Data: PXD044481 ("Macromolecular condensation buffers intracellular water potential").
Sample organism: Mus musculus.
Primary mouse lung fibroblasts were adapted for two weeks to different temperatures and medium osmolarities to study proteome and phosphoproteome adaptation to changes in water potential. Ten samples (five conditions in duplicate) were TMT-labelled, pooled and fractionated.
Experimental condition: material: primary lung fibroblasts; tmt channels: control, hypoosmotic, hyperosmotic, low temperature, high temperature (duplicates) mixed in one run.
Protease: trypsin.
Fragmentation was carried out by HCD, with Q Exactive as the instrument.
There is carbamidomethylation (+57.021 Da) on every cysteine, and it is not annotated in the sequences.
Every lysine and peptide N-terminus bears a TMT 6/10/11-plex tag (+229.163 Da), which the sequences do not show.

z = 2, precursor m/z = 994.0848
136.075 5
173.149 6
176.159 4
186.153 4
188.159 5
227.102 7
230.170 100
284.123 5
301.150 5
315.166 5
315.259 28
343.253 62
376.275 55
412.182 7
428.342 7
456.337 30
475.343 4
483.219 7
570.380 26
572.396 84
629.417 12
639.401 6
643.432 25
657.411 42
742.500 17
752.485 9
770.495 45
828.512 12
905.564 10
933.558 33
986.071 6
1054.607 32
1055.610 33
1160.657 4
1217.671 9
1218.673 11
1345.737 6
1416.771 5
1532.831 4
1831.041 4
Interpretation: LINSLYPEGQAPVK (secure)
Mods: only the fixed ones
Formula: C86[13C]8H153N19[15N]2O25
Precursor mass error: -0.3 ppm
Matched intensity: 93%
Bonds covered: 11 of 13
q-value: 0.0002
Organism: Mus musculus
Neutral mass: 1986.155 Da
Peaks accounted for: 136.075: imm(Y), 227.102: internal PE, 230.170: cleaved tag, 284.123: internal PEG, 315.166: internal INS, 315.259: a1+, 343.253: b1+, 376.275: y1+, 412.182: internal PEGQ, 428.342: a2+, 456.337: b2+, 475.343: y2+, 483.219: internal PEGQA, 570.380: b3+, 572.396: y3+, 629.417: a4+, 639.401: b4-H2O+, 643.432: y4+, 657.411: b4+, 742.500: a5+, 752.485: b5-H2O+, 770.495: b5+, 828.512: y6+, 905.564: a6+, 933.558: b6+, 1054.607: y8+, 1055.610: y8+ 13C, 1217.671: y9+, 1218.673: y9+ 13C